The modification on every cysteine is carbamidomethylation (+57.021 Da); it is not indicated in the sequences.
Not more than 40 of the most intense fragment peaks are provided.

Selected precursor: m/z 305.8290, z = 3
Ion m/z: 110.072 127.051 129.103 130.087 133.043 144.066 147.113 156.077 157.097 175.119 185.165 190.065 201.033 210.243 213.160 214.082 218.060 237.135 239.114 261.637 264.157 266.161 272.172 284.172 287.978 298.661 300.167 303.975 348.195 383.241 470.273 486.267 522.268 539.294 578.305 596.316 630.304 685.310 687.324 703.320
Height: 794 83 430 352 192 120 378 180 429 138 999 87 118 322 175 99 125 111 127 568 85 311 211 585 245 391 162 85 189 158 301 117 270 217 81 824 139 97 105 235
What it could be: unidentified

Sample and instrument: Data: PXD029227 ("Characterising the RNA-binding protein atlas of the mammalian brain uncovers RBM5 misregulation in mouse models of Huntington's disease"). Source organism: Mus musculus. Sample conditions: material: brain hemisphere dissociated cells; genotype: wild type (R6/2 littermate); treatment: UV cross-linked (254 nm); extract: oligo(dT) pull-down of RNA-bound peptides; method: Q Exactive HF, C18 nanoLC, DDA. Proteins were proteolysed with trypsin. Spectra were acquired by HCD fragmentation.